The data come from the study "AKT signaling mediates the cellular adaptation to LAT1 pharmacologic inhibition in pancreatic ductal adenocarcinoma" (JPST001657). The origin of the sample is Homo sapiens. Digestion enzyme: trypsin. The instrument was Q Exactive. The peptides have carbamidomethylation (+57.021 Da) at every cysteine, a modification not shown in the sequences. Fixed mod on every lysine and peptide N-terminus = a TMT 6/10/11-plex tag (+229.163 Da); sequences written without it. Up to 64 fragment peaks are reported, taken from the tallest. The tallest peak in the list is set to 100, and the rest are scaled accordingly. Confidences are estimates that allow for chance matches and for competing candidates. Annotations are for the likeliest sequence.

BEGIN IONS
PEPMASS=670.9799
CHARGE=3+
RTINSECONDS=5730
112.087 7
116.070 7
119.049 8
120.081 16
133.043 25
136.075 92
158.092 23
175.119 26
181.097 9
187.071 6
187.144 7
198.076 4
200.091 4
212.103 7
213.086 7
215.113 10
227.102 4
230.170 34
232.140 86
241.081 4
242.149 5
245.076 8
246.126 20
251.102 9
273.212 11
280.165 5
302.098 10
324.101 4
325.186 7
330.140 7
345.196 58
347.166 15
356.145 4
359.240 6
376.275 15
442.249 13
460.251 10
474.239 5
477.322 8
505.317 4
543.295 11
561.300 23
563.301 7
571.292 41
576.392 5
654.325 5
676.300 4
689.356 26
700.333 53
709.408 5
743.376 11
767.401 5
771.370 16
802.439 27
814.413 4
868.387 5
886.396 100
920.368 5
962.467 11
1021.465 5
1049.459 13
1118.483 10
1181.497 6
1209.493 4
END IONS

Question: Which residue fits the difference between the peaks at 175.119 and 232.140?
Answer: A residue mass of 57.021, that of glycine (G), matches the observed gap of 57.021.

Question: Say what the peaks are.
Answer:
175.12 y1
232.14 y2
347.17 y3
460.25 y4
561.30 y5
689.36 y6
802.44 y7
962.47 y8
345.20 b1
442.25 b2
571.29 b3
700.33 b4
771.37 b5
886.40 b6
1049.46 b7
1209.49 b8
158.09 y1-NH3
215.11 y2-NH3
330.14 y3-NH3
868.39 b6-H2O
543.30 a3
743.38 a5
1021.47 a7
1181.50 a8
187.07 int. AD
227.10 int. PE
242.15 int. IQ
324.10 int. YC
356.15 int. PEE
112.09 imm R-NH3
133.04 imm C(cam)
136.08 imm Y
230.17 whole tag

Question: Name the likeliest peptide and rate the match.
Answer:
1. DPEEADYCIQTLDGR, 0.99

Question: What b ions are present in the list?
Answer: b1, b2, b3, b4, b5, b6, b7 and b8.

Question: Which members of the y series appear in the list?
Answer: y1, y2, y3, y4, y5, y6, y7 and y8.